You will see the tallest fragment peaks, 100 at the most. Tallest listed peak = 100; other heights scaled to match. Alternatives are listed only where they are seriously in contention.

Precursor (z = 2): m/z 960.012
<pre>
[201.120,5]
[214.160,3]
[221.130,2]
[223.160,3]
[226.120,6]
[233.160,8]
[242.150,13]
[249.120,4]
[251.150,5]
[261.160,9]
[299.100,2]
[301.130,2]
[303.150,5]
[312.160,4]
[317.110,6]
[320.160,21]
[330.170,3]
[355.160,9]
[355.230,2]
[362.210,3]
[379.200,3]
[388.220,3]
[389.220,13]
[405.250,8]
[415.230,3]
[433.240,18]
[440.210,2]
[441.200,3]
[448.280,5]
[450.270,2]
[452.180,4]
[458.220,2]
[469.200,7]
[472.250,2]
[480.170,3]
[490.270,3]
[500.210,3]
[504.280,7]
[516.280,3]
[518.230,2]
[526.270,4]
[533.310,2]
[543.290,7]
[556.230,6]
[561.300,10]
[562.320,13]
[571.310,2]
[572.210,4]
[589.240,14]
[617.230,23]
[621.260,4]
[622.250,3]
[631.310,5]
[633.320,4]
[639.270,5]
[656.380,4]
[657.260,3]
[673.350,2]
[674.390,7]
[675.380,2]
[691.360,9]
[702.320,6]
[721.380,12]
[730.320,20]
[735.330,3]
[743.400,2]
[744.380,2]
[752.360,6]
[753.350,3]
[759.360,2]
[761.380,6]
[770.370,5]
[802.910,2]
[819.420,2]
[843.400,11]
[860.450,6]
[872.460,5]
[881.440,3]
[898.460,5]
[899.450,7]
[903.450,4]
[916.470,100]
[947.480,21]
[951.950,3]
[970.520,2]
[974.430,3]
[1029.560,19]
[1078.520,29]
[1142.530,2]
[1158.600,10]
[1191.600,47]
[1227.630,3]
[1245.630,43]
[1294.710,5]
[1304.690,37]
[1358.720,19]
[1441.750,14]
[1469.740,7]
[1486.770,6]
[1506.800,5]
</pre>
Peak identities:
| m/z | ion |
|---|---|
| 448.280 | y4 |
| 562.320 | y5 |
| 691.360 | y6 |
| 819.420 | y7 |
| 916.470 | y8 |
| 1029.560 | y9 |
| 1158.600 | y10 |
| 1245.630 | y11 |
| 1358.720 | y12 |
| 1486.770 | y13 |
| 320.160 | b3 |
| 433.240 | b4 |
| 561.300 | b5 |
| 674.390 | b6 |
| 673.350 | y6-H2O |
| 898.460 | y8-H2O |
| 899.450 | y8-NH3 |
| 1227.630 | y11-H2O |
| 1469.740 | y13-NH3 |
| 415.230 | b4-H2O |
| 543.290 | b5-H2O |
| 656.380 | b6-H2O |
| 743.400 | b7-H2O |
| 744.380 | b7-NH3 |
| 872.460 | b8-H2O |
| 405.250 | a4 |
| 533.310 | a5 |
| 355.160 | int(PQE) |
| 362.210 | int(TFL) |
| 389.220 | int(FLQ) |
| 469.200 | int(PQEN) |
Hits:
1) ATFLQISEIPQENSTIK - 0.99
Chemical formula: C85H139N21O29
Calculated mass: 1918.0048 Da
Explained intensity: 45%
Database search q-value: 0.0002
Protein's organism: Rattus norvegicus
Order taken from the database: A1-F3, S14-K17

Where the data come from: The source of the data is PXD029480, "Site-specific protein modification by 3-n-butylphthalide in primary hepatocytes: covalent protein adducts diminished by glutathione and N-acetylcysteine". The analysed material came from Rattus norvegicus. The protease here was trypsin. Recorded on Q Exactive HF-X.